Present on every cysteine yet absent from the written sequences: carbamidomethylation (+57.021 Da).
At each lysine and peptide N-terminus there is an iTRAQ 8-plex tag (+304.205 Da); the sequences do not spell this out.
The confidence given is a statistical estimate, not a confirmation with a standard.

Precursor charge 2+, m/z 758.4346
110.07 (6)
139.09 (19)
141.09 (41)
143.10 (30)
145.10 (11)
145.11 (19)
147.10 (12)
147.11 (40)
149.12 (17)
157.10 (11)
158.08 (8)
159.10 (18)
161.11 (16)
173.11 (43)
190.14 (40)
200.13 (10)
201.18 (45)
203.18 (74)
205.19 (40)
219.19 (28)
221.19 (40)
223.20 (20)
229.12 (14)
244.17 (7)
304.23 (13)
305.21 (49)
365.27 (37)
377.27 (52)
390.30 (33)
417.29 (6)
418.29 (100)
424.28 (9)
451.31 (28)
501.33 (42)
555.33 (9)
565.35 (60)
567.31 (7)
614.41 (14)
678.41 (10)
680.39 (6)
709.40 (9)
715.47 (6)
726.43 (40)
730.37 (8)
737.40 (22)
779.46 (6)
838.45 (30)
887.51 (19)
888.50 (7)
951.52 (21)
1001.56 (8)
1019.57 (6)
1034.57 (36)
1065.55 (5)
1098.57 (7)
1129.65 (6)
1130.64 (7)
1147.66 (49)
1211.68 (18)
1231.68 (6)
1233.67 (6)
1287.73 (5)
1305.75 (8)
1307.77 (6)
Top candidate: IM(ox)ITGDNK
Reliability: 99%
PTMs: oxidation on M2
Monoisotopic mass: 1514.8588 Da
Intensity explained: 34%
Bonds covered: 6 of 7
Neutral mass: 1514.855 Da
Stretches of unproven order: M2-I3
Annotated peaks: 390.30 a1, 418.29 b1, 451.31 y1, 501.33 b2-CH4SO, 565.35 y2, 614.41 b3-CH4SO, 678.41 b3, 680.39 y3, 726.43 precursor-CH4SO^2, 737.40 y4, 779.46 b4, 838.45 y5, 887.51 b6-CH4SO, 951.52 b6, 1001.56 b7-CH4SO, 1034.57 y7-CH4SO, 1065.55 b7, 1098.57 y7

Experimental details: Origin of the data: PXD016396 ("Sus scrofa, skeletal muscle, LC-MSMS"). Sample source (organism): Sus scrofa domesticus. The sample: run type: fraction series; strain: Duroc x Landrace x Large White crossbred; material: longissimus dorsi skeletal muscle; multiplexed diets: control (1.31% lysine), lysine deficiency (0.83% lysine), lysine rescue, pooled reference; fraction: 12. Proteins were subjected to digestion with trypsin. For these measurements the instrument was Orbitrap Fusion and fragmentation was done by HCD.